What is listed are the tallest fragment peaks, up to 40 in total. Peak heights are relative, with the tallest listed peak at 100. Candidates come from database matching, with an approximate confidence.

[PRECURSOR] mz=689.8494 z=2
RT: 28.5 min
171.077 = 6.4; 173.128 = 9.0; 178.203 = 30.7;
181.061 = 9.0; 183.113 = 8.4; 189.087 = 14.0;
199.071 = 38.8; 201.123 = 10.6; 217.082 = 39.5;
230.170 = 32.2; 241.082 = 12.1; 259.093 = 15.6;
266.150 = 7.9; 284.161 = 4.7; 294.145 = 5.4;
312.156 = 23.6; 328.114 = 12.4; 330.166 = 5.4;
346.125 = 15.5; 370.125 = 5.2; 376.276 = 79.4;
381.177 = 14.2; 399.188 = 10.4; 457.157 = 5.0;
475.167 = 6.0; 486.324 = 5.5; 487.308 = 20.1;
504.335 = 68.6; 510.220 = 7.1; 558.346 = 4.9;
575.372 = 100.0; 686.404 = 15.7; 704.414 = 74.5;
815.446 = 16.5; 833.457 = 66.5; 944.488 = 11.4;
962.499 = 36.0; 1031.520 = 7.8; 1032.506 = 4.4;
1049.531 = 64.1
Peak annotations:
y1 +K(+229.16)	376.28
y2 +Q	504.34
y3 +A	575.37
y4 +E	704.41
y5 +E	833.46
y6 +E	962.50
y7 +S	1049.53
b2 +ES	217.08
b3 +L	330.17
y2-H2O	486.32
y2-NH3	487.31
y3-NH3	558.35
y4-H2O	686.40
y5-H2O	815.45
y6-H2O	944.49
y7-H2O	1031.52
y7-NH3	1032.51
b2-H2O	199.07
b3-H2O	312.16
b4-H2O	399.19
a2	189.09
int SL-CO	173.13
int SL-H2O	183.11
int SL	201.12
int EE-H2O	241.08
int EE	259.09
int SEE-H2O	328.11
int SEE	346.13
int SEEE	475.17
tag ion	230.17
Best match: ESLSEEEAQK(+229.16)
Probability correct: 99%
Chemical formula: C54[13C]4H96N13[15N]O24
Calculated monoisotopic mass: 1377.6826 Da
Bonds covered: 8 of 9
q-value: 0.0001
Protein: Serrate RNA effector molecule homolog (Srrt, Q99MR6)
Location: 677-686
Taxon: Mus musculus
Observed mass: 1377.684 Da

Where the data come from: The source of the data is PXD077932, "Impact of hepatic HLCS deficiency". The sample was sourced from Mus musculus. The enzyme used for digestion was trypsin. Instrument = Orbitrap Fusion Lumos; fragmentation = HCD.